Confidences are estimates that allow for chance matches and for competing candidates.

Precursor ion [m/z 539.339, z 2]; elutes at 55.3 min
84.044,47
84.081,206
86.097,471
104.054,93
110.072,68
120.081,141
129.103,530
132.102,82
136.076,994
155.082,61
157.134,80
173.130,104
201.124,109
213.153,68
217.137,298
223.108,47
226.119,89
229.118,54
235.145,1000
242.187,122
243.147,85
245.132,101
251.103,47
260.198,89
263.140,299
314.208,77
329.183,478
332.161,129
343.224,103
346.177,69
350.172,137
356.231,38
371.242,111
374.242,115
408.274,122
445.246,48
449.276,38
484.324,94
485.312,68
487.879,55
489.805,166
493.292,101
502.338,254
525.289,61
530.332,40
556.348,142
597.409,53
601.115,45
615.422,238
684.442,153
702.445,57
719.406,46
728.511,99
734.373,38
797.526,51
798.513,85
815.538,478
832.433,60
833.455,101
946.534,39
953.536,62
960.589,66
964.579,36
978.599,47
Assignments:
y1+ +I 132.102
y2+ +K 260.198
y3+ +N 374.242
y4+ +K 502.338
y5+ +I 615.422
y6+ +L 728.511
y7+ +S 815.538
y7++ 408.274
y8+ +Y 978.599
y8++ 489.805
b2+ +VY 263.140
b3+ +S 350.172
y2-H2O+ 242.187
y3-H2O+ 356.231
y4-H2O+ 484.324
y4-NH3+ 485.312
y7-H2O+ 797.526
y7-NH3+ 798.513
y8-H2O+ 960.589
b2-H2O+ 245.132
b3-H2O+ 332.161
b4-H2O+ 445.246
a2+ 235.145
precursor-H2O++ 530.332
internal-SL-CO 173.130
internal-SL 201.124
internal-YS-CO 223.108
internal-KN 243.147
internal-YS 251.103
internal-SLI 314.208
internal-KNK 371.242
imm K-NH3 84.081
imm L/I 86.097
imm Y 136.076
Potential peptides:
- VYSLIKNKI | 99%
Modifications: none | Matched intensity: 66% | Backbone bonds with an ion: 8 of 8 | Species: Homo sapiens | Stretches of unproven order: none

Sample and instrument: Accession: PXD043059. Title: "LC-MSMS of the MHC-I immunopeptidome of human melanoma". The sample was obtained from Homo sapiens. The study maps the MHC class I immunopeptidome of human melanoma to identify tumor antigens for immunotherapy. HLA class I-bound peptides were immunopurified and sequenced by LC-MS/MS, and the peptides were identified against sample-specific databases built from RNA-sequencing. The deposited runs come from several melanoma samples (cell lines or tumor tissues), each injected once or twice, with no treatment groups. Was there a digestion step? No, the peptides were measured without protease treatment. Acquired on orbitrap.